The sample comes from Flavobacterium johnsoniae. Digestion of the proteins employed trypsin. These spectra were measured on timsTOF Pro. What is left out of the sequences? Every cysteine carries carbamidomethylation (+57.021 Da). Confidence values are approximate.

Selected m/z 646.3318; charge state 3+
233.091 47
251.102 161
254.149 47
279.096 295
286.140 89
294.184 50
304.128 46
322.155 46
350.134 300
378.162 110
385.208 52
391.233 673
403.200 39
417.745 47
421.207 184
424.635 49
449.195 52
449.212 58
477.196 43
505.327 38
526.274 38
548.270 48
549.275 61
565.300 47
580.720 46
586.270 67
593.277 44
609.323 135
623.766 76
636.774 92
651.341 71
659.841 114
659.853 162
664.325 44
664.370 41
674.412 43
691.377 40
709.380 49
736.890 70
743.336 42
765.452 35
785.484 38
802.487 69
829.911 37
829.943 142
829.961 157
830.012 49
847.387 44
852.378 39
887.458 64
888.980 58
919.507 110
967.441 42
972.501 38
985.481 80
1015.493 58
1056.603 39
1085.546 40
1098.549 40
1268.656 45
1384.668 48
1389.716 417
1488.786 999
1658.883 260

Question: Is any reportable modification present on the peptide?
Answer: Nope.

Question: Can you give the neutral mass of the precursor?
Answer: 1935.974 Da, found by subtracting 1.00728 from the m/z and multiplying the difference by 3.

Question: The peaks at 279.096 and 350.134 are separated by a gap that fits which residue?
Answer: The gap equals 71.038 and corresponds to alanine (A), which has a residue mass of 71.037.

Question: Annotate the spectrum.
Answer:
| m/z | ion |
|---|---|
| 294.184 | y_2 |
| 391.233 | y_3 |
| 674.412 | y_6 |
| 802.487 | y_7 |
| 609.323 | y_10++ |
| 659.841 | y_11++ |
| 1389.716 | y_12 |
| 1488.786 | y_13 |
| 1658.883 | y_15 |
| 829.943 | y_15++ |
| 887.458 | y_16++ |
| 279.096 | b_2 |
| 350.134 | b_3 |
| 449.195 | b_4 |
| 548.270 | b_5 |
| 651.341 | y_11-NH3++ |
| 623.766 | b_11-NH3++ |
| 251.102 | a_2 |
| 421.207 | a_4 |
| 286.140 | internal DAV |
| 385.208 | internal DAVV |

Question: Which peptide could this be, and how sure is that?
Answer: YDAVVATYHDQGLIPFK
Confidence: 0.99